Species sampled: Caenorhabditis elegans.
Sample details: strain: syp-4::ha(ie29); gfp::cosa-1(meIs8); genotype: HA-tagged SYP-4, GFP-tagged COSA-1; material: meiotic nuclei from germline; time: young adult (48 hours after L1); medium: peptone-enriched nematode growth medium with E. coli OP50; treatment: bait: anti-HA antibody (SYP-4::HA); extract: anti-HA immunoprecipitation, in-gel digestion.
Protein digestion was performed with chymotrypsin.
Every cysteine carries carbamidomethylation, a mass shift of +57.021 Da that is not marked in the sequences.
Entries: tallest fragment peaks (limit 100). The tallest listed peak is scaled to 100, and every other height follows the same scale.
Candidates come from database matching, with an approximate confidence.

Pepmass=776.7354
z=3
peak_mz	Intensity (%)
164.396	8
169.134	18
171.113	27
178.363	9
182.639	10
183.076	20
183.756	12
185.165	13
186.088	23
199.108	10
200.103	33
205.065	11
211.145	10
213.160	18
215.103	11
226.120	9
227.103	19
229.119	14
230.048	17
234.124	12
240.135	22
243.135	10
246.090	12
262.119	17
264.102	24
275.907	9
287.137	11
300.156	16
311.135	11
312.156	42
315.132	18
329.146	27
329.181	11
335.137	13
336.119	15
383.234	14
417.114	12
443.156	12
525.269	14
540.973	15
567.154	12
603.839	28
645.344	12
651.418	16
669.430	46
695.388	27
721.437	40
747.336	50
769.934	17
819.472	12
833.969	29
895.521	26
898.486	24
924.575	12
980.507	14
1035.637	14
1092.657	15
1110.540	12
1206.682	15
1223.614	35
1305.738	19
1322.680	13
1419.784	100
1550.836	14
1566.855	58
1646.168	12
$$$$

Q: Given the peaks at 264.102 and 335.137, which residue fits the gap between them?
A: The separation is 71.035, consistent with alanine (A) at residue mass 71.037.

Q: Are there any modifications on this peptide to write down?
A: No.

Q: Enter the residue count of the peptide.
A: Residue count: 21.

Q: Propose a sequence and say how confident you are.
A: VAEKKLPEPVDVNFVEAQANM 99%

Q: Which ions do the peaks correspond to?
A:
| m/z | ion |
|---|---|
| 1419.784 | b13 |
| 1566.855 | b14 |
| 669.430 | b6 |
| 312.156 | int. PVD |
| 603.839 | b11++ |
| 329.146 | int. DVN |
| 171.113 | b2 |
| 895.521 | b8 |
| 264.102 | y2 |
| 1305.738 | b12 |
| 651.418 | b6-H2O |
| 300.156 | b3 |
| 1206.682 | b11 |
| 525.269 | int. PVDVN |
| 335.137 | y3 |
| 246.090 | y2-H2O |
| 329.181 | int. AEK |

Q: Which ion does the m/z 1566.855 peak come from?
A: That peak, m/z 1566.855, is b14: the first 14 residues (VAEKKLPEPVDVNF), charge 1+.

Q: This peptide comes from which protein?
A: Glycine--tRNA ligase (gars-1, Q10039), residues 491 to 511.

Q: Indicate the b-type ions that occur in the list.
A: b2, b3, b6, b8, b11, b12, b13 and b14.